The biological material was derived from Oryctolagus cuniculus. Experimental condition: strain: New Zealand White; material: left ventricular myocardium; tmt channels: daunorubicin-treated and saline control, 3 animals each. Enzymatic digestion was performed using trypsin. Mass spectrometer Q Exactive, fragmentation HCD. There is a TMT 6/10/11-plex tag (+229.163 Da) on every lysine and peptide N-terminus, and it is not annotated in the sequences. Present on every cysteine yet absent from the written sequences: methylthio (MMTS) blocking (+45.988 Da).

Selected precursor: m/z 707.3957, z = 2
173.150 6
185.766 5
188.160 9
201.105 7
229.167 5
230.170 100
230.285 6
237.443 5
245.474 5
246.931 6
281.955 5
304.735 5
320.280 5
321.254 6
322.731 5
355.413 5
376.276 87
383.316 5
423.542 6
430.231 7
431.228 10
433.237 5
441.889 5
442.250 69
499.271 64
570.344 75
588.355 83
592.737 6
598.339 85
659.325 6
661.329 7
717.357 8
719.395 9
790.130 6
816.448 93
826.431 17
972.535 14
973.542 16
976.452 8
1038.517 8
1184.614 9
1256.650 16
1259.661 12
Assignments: y1 +K 376.28; y3 +PD 588.36; y4 +M 719.40; y5 +P 816.45; y7 +GV 972.54; b2 +PD 442.25; b3 +G 499.27; b4 +V 598.34; b6 +PM 826.43; b8 +PD 1038.52; y3-H2O 570.34; tag ion 230.17; y7 13C 973.54
What it could be:
1. PDGVPMPDK (prob. 99%)
Formula: C57[13C]8H106N12[15N]2O18S
Bond coverage: 6 of 8
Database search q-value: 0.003
Order not fixed by the main ion series: P1-D2, P7-D8